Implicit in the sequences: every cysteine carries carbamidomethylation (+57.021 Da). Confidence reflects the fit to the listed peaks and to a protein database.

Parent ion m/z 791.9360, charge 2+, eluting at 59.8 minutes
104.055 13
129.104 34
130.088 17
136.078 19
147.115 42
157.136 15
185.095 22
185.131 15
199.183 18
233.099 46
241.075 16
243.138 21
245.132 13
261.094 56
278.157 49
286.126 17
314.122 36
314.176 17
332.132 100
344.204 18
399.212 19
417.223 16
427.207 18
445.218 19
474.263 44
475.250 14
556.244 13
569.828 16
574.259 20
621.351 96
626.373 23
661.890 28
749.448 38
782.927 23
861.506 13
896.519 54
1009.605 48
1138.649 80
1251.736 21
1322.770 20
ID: EMAIELFKPFVMK
Confidence: secure
Modified residues: none
Elemental formula: C75H119N15O18S2
Mass error: +17.4 ppm
Explained intensity: 84%
Matched peaks:
332.13 b3+
621.35 y5+
1138.65 y9+
261.09 b2+
896.52 y7+
278.16 y2+
1009.61 y8+
233.10 a2+
147.12 y1+
749.45 y6+
314.12 b3-H2O+
129.10 y1-H2O+
661.89 y11++
626.37 y10++
782.93 precursor-H2O++
243.14 int(IE)
1251.74 y10+
574.26 b5+
1322.77 y11+
445.22 b4+
427.21 b4-H2O+
344.20 int(PFV)
130.09 y1-NH3+
314.18 int(AIE)
417.22 a4+
569.83 y9++
185.13 int(AI)
157.14 int(AI-CO)
104.06 imm M
245.13 int(PF)

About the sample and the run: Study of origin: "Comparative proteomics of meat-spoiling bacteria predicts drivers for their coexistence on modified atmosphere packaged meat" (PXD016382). The digest was prepared with trypsin. Recorded with HCD fragmentation (instrument: Q Exactive HF-X).